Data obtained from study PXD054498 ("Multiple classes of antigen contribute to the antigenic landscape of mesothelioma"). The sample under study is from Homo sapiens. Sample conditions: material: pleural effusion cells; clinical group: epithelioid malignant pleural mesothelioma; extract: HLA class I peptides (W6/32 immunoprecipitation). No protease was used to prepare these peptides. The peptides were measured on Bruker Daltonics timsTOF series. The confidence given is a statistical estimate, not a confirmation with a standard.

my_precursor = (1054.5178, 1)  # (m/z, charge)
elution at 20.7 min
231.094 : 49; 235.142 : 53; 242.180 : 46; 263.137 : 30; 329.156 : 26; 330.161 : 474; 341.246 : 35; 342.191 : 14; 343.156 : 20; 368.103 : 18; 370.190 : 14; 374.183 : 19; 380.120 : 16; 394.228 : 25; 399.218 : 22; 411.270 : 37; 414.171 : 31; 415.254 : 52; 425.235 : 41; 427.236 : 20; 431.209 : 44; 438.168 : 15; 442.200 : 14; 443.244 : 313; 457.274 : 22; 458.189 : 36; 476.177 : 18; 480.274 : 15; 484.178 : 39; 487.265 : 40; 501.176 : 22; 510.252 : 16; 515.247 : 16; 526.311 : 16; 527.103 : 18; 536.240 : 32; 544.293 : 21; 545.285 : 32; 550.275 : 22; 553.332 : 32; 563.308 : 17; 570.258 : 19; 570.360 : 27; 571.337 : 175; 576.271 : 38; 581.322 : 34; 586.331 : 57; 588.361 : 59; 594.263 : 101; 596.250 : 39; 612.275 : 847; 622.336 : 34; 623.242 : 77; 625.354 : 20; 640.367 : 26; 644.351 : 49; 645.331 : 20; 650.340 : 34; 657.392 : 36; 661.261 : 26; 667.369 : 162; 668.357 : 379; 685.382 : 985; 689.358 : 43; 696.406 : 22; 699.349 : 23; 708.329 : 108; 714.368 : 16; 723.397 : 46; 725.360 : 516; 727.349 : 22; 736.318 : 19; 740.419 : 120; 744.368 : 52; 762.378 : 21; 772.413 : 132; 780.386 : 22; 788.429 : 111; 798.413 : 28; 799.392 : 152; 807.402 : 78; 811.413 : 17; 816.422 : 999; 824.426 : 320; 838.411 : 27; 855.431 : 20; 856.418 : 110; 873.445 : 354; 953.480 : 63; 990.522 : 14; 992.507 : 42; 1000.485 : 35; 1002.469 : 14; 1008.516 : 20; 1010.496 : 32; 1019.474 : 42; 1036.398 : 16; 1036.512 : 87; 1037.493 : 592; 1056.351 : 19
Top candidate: TEVLKNMGY (99%)
Molecular formula: C46H75N11O15S
Precursor mass error: -5.7 ppm
Neutral mass: 1053.511 Da
Order taken from the database: none
Fragment matches: 231.09 b2, 242.18 internal LK, 330.16 b3, 341.25 internal VLK, 374.18 internal KNM, 415.25 a4, 425.24 b4-H2O, 431.21 internal KNMG, 443.24 b4, 484.18 y4, 487.27 internal LKNM, 553.33 b5-H2O, 571.34 b5, 612.28 y5, 657.39 a6, 667.37 b6-H2O, 668.36 b6-NH3, 685.38 b6, 708.33 y6-NH3, 725.36 y6, 788.43 a7, 798.41 b7-H2O, 799.39 b7-NH3, 807.40 y7-NH3, 816.42 b7, 824.43 y7, 855.43 b8-H2O, 856.42 b8-NH3, 873.45 b8, 953.48 y8, 1036.51 prec-H2O, 1037.49 prec-NH3